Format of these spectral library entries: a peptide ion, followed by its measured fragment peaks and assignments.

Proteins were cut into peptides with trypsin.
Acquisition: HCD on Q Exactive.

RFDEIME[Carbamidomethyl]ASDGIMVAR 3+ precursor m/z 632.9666
101.071 = 152;
104.053 = 209 Imm-M;
110.072 = 85;
120.081 = 151 Imm-F;
136.076 = 473;
141.066 = 111 AS-18 internal;
147.113 = 104;
159.077 = 775 AS internal;
175.119 = 230 y1;
185.166 = 112;
243.109 = 109;
247.107 = 113;
264.135 = 86;
296.105 = 90;
345.225 = 102 y3;
400.707 = 171;
419.203 = 83 b3;
476.266 = 392 y4;
517.309 = 86;
548.248 = 295 b4;
588.325 = 199;
589.344 = 155 y5;
613.815 = 80;
646.371 = 466 y6;
651.312 = 124;
661.331 = 475 b5;
703.360 = 88;
727.373 = 125;
761.400 = 274 y7;
764.384 = 183;
792.373 = 999 b6;
800.406 = 743;
848.428 = 486 y8;
871.444 = 184;
901.453 = 81 y9-18;
919.468 = 417 y9;
978.439 = 289 b7;
1049.468 = 119 b8;
1105.526 = 85 y10;
1308.554 = 90 b11
Posterior probability: 0.90

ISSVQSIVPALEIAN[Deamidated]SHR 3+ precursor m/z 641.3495
120.081 = 68;
141.102 = 99 PA-28 internal;
159.113 = 126;
169.098 = 189 PA internal;
173.129 = 170 a2;
175.119 = 125 y1;
183.113 = 68 b2-18;
191.117 = 82;
201.124 = 238 b2;
216.099 = 68 QS internal;
219.113 = 73;
243.135 = 73 LE internal;
252.134 = 96;
270.145 = 260 b3-18;
282.181 = 105 PAL internal;
311.170 = 89 QSI-18 internal;
329.182 = 143 QSI internal;
369.214 = 89 b4-18;
399.211 = 523 y3;
402.200 = 87 SSVQ internal;
410.239 = 78;
411.224 = 228 PALE internal;
428.253 = 67 VQSI internal;
497.276 = 71 b5-18;
514.237 = 452 y4;
554.792 = 421 y10^2;
584.302 = 100 b6-18;
585.275 = 675 y5;
604.325 = 103 y11^2;
604.827 = 104 y11^2 M+1;
698.359 = 332 y6;
814.474 = 76 b8;
827.402 = 354 y7;
865.468 = 99 b17-18^2;
940.483 = 200 y8;
982.569 = 69;
1011.520 = 88 y9;
1064.552 = 65;
1108.576 = 999 y10;
1207.648 = 171 y11
Posterior probability: 0.99